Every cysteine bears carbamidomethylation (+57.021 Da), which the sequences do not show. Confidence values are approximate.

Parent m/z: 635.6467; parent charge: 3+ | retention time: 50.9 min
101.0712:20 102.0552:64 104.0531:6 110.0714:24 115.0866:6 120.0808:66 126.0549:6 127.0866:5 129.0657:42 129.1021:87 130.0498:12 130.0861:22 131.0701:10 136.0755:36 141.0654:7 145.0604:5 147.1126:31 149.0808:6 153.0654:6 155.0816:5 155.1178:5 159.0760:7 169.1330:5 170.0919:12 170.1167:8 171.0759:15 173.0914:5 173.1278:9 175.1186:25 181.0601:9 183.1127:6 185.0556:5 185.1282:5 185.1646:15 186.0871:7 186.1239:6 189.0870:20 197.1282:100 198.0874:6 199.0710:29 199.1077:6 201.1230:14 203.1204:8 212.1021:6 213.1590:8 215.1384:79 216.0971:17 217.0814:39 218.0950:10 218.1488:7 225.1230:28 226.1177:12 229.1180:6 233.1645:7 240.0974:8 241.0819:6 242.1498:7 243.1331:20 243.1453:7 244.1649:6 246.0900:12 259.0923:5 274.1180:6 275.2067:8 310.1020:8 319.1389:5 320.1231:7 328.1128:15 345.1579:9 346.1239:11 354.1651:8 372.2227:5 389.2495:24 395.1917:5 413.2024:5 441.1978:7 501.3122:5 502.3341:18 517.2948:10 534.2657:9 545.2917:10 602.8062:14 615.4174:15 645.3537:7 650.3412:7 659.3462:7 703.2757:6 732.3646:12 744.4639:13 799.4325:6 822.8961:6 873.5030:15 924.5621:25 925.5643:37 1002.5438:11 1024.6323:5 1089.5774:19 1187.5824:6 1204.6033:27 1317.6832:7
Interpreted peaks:
y_1	147.1126
y_2	275.2067
y_3	389.2495
y_4	502.3341
y_5	615.4174
y_6	744.4639
y_7	873.5030
y_8	1002.5438
y_9	1089.5774
y_9^2	545.2917
y_10	1204.6033
y_10^2	602.8062
y_11	1317.6832
y_11^2	659.3462
b_2	243.1331
y_1-H2O	129.1021
y_1-NH3	130.0861
y_3-NH3	372.2227
y_10-NH3	1187.5824
y_11-H2O^2	650.3412
y_14-H2O^2	822.8961
b_2-H2O	225.1230
b_3-H2O	354.1651
b_4-H2O	441.1978
a_1	102.0552
a_2	215.1384
int(ESE-H2O)	328.1128
int(ESE)	346.1239
Best match: EIESEIDSEEELINKK [0.99]
Mods: none
Calculated mass: 1903.9262 Da
Intensity explained: 39%
Bonds covered: 12 of 15
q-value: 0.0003
Source protein: DNA replication licensing factor MCM6 (Mcm6, P97311)
Protein positions: 755-770
Taxon: Mus musculus
Residues whose order the peaks leave open: E1-I2, E3-E5

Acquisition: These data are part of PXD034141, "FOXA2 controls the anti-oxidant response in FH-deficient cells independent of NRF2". The analysed material came from Mus musculus. Sample conditions: strain: Fh1-/- clone 1 cell line; material: cells; genotype: Fh1 knockout; time: 48 hours culture; extract: RIME immunoprecipitation, on-bead tryptic digest. The proteins were cleaved with trypsin. Fragmentation by HCD; spectra measured on Q Exactive HF.